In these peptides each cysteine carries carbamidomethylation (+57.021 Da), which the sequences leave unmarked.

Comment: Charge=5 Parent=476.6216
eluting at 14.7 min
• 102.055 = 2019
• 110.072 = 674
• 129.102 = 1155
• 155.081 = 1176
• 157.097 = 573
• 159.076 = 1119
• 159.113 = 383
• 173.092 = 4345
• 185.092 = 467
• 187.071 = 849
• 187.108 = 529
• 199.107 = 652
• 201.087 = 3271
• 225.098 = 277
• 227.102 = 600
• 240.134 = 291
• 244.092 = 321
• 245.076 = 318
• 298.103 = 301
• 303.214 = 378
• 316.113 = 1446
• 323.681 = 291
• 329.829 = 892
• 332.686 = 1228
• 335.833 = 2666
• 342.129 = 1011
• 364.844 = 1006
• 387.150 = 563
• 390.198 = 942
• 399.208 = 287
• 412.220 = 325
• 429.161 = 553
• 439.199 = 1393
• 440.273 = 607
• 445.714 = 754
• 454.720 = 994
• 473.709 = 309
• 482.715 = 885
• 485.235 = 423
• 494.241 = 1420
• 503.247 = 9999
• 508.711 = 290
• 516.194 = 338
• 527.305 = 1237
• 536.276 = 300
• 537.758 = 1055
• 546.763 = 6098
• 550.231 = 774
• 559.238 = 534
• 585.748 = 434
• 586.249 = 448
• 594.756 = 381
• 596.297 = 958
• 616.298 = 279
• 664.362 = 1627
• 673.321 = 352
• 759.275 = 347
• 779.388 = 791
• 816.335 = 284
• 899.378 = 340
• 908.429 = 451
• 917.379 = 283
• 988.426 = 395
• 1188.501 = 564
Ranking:
#1 AEDAENEKETAVSPEDHSHRK, probability 99%
Modifications: none
Formula: C96H151N31O40
Calculated monoisotopic mass: 2378.0735 Da
Error: -0.8 ppm
Bonds covered: 16 of 20
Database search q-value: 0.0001
Neutral mass: 2378.072 Da
Explained peaks: E immonium = 102.055 | H immonium = 110.072 | y1-H2O = 129.102 | internal-SP-CO = 157.097 | internal-DA-CO = 159.076 | internal-VS-CO = 159.113 | a2 = 173.092 | internal-SP = 185.092 | internal-DA = 187.071 | internal-VS = 187.108 | internal-PE-CO = 199.107 | b2 = 201.087 | internal-HS = 225.098 | internal-PE = 227.102 | internal-EN = 244.092 | internal-ED = 245.076 | b3-H2O = 298.103 | y2 = 303.214 | b3 = 316.113 | y5-H2O^2 = 323.681 | y5^2 = 332.686 | y8^3 = 335.833 | internal-PED = 342.129 | y9^3 = 364.844 | b4 = 387.150 | y6^2 = 390.198 | internal-SPED = 429.161 | y3 = 440.273 | y7-H2O^2 = 445.714 | y7^2 = 454.720 | y8-H2O^2 = 494.241 | y8^2 = 503.247 | b9^2 = 508.711 | b5 = 516.194 | y4 = 527.305 | y9-H2O^2 = 537.758 | y9^2 = 546.763 | b10-H2O^2 = 550.231 | b10^2 = 559.238 | b11-H2O^2 = 585.748 | b11-H2O^2 M+1 = 586.249 | b11^2 = 594.756 | y10^2 = 596.297 | y5 = 664.362 | b7 = 759.275 | y6 = 779.388 | y7 = 908.429 | b11 = 1188.501

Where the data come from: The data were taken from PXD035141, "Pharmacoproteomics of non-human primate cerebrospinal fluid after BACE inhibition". Biological source: Macaca mulatta. Experimental condition: material: cerebrospinal fluid. Peptides were generated by digestion with trypsin. Fragmentation: HCD; instrument: Q Exactive.